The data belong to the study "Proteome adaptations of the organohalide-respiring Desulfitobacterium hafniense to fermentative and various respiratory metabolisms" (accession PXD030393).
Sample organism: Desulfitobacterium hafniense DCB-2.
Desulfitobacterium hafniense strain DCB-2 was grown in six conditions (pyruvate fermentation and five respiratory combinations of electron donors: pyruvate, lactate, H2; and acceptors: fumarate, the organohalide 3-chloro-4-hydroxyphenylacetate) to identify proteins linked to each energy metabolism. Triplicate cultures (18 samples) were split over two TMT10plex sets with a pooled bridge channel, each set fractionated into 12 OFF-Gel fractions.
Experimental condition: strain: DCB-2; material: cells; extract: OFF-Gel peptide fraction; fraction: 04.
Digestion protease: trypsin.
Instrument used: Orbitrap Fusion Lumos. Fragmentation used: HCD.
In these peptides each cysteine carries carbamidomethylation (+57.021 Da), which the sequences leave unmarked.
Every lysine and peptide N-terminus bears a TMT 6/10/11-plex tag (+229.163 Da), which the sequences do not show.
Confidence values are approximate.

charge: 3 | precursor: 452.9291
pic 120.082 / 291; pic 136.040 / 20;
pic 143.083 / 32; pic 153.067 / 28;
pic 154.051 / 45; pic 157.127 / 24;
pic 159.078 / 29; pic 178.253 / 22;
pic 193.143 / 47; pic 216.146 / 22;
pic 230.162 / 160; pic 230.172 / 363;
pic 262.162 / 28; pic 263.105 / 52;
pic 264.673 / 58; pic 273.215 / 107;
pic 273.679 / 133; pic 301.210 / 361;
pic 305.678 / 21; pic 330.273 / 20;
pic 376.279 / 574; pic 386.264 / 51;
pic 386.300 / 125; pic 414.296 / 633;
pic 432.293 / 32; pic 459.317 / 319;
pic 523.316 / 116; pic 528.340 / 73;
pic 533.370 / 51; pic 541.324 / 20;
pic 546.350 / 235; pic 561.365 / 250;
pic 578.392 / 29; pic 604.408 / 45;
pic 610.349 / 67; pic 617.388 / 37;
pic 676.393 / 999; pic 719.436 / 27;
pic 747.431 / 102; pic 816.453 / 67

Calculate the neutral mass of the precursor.
Neutral mass = 3 × (m/z − 1.00728) = 1355.765 Da.

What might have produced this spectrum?
* AIFDASM[Oxidation]K - 0.99

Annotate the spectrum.
y1 = 376.279 | y2 = 523.316 | y2++ = 262.162 | y3 = 610.349 | y3++ = 305.678 | b1 = 301.210 | b2 = 414.296 | b3 = 561.365 | b4 = 676.393 | b5 = 747.431 | y2-CH4SO = 459.317 | y2-CH4SO++ = 230.162 | y3-CH4SO = 546.350 | y3-CH4SO++ = 273.679 | y4-CH4SO = 617.388 | b6-H2O = 816.453 | a1 = 273.215 | a2 = 386.300 | a3 = 533.370 | a5 = 719.436 | int(AS) = 159.078 | int(FD) = 263.105 | Imm-F = 120.082 | cleaved tag = 230.172

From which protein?
Peptidoglycan-binding LysM (Dhaf_2273, B8FSU3), residues 29 to 36.

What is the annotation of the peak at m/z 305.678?
You are looking at y3++ at m/z 305.678, which corresponds to the last 3 residues (SMK), charge 2+.

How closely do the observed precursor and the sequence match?
Since the calculated m/z is 452.9248, the error works out to +9.6 ppm.